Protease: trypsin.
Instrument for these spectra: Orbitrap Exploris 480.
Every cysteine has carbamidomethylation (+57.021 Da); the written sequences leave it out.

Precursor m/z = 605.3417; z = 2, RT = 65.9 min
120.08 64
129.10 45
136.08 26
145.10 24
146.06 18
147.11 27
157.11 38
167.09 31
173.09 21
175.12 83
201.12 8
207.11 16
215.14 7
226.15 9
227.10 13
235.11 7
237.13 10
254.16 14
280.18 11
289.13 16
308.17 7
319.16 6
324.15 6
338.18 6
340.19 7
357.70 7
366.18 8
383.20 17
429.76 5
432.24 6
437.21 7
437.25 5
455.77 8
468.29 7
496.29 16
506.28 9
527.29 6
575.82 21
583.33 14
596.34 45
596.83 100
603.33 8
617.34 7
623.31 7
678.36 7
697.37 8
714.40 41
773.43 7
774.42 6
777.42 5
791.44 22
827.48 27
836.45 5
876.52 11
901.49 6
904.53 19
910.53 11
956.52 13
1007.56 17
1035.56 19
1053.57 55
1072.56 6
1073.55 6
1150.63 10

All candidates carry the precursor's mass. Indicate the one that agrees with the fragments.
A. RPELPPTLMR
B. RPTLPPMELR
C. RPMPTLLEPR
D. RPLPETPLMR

It's A: RPELPPTLMR. Matching the b and y ions to the spectrum gives 14 for A, 7 for B, 6 for C and 9 for D.

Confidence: secure
Fragment ions: 596.83 (prec-NH3^2+), 175.12 (y1), 1053.57 (y9), 596.34 (prec-H2O^2+), 714.40 (y6), 157.11 (y1-H2O), 827.48 (y7), 791.44 (b7), 1035.56 (b9), 904.53 (b8), 383.20 (b3), 1007.56 (a9), 289.13 (y2-NH3), 496.29 (b4), 254.16 (b2), 956.52 (y8), 227.10 (int PE), 876.52 (a8), 237.13 (b2-NH3), 697.37 (y6-NH3), 366.18 (b3-NH3), 773.43 (b7-H2O), 357.70 (y6^2+), 215.14 (int TL), 468.29 (a4), 617.34 (y5), 340.19 (int PEL), 774.42 (b7-NH3), 527.29 (y9^2+)